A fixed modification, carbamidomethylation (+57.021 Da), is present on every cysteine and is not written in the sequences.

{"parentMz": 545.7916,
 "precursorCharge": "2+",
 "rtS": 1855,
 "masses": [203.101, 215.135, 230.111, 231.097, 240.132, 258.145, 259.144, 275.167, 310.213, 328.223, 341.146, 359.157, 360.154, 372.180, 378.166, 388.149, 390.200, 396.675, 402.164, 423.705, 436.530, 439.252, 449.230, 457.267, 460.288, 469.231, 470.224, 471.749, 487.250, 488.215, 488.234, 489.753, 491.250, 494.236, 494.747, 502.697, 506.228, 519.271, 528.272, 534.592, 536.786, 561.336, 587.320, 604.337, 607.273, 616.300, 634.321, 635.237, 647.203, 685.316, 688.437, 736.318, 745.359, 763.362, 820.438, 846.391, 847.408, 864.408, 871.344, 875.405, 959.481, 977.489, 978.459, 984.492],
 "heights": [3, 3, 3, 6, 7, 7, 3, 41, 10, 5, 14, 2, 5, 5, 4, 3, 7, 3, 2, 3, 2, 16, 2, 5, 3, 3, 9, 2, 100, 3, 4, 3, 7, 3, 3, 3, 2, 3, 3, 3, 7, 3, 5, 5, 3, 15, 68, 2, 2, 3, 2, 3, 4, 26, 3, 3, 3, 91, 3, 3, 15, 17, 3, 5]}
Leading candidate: LLTEFPDQK [very strong, 99%]
Formula: C50H79N11O16
Bond coverage: 7 of 8
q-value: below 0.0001
Protein match: Cytochrome P450 CypX (CCNA_00995, A0A0H3C733)
Residues: 299-307
Taxon: Caulobacter vibrioides
Order not fixed by the main ion series: Q8-K9
Assignments:
internal TE-CO: 203.101
internal TE: 231.097
y2-NH3: 258.145
y2: 275.167
b3-H2O: 310.213
b3: 328.223
internal PDQ: 341.146
internal FPD: 360.154
internal TEF: 378.166
y3: 390.200
y7-H2O^2: 423.705
b4-H2O: 439.252
b4: 457.267
y4-NH3: 470.224
y4: 487.250
internal FPDQ: 488.215
internal LTEF: 491.250
p-H2O^2: 536.786
b5: 604.337
y5-H2O: 616.300
y5: 634.321
y6-H2O: 745.359
y6: 763.362
y7-H2O: 846.391
y7: 864.408
y8-H2O: 959.481
y8: 977.489

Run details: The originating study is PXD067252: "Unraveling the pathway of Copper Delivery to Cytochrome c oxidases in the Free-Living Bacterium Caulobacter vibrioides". Species of origin: Caulobacter vibrioides NA1000. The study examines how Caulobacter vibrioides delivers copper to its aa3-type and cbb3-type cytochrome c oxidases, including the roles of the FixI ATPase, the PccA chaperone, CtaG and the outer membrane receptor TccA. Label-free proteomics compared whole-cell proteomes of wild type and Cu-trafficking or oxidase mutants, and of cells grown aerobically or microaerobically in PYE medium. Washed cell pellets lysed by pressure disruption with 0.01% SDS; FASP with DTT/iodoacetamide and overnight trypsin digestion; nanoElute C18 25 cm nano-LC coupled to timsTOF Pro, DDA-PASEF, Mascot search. Sample details: strain: NA1000; material: whole cells. Peptides were produced with trypsin as the protease. Instrument for these spectra: timsTOF Pro.